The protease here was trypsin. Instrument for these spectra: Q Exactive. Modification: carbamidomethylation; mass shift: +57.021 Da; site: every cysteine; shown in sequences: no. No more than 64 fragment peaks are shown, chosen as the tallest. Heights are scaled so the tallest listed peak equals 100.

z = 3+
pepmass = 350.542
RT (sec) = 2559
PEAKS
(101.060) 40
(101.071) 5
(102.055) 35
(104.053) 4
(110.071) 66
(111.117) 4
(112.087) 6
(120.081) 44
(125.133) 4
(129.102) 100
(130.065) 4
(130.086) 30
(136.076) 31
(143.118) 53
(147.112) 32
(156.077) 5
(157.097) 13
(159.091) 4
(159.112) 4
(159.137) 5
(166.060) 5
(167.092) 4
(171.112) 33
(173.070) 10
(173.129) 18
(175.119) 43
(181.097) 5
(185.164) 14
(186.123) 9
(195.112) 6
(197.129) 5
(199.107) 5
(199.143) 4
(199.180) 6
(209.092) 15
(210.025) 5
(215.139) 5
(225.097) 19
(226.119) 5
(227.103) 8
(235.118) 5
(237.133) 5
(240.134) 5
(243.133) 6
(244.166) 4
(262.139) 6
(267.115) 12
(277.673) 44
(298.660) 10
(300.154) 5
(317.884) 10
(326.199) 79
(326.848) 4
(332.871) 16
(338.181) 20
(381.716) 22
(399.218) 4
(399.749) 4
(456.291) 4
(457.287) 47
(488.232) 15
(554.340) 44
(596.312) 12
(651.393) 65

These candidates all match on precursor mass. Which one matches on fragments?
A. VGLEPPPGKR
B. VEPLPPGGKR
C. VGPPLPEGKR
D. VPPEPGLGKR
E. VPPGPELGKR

(A)

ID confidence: 99%
Annotation: 175.119 y1; 457.287 y4; 554.340 y5; 277.673 y5^2; 651.393 y6; 326.199 y6^2; 157.097 b2; 381.716 y7-H2O^2; 129.102 a2; 300.154 int. GLE; 102.055 imm(E); 112.087 imm(R-NH3)